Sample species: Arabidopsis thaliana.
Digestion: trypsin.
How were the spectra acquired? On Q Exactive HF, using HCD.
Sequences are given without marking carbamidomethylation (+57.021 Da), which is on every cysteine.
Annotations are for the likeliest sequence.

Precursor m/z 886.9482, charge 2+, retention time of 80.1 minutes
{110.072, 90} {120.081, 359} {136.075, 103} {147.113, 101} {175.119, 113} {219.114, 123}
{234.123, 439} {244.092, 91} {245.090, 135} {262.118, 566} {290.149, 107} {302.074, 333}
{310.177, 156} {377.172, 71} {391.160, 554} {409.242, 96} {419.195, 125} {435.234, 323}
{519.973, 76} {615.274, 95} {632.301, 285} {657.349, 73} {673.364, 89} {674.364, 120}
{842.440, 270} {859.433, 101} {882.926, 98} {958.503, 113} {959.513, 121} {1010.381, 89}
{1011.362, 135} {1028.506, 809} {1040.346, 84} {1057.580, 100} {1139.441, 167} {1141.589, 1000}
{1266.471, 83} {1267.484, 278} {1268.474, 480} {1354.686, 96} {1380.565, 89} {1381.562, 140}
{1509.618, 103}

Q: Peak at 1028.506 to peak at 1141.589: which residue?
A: A gap of 113.083 fits leucine or isoleucine (L/I), residue mass 113.084.

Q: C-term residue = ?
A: K (lysine).

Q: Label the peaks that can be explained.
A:
| m/z | ion |
|---|---|
| 147.113 | y1 |
| 310.177 | y2 |
| 409.242 | y3 |
| 842.440 | y8 |
| 1028.506 | y10 |
| 1141.589 | y11 |
| 1354.686 | y13 |
| 219.114 | b2 |
| 290.149 | b3 |
| 419.195 | b4 |
| 632.301 | b6 |
| 615.274 | b6-NH3 |
| 244.092 | internal EN |
| 120.081 | imm F |
| 136.075 | imm Y |

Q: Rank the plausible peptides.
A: {"FAAENVIGEGGYGVVYK": "99%"}

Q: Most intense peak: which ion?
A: Peak m/z 1141.589 -> y11: the last 11 residues (IGEGGYGVVYK), charge 1+.

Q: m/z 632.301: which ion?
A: The peak at m/z 632.301 is b6: the first 6 residues (FAAENV), charge 1+.

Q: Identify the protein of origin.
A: non-specific serine/threonine protein kinase (At3g59110, Q0WPA7), residues 190 to 206; number of other genes with the same peptide: 1.

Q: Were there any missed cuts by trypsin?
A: No site was missed.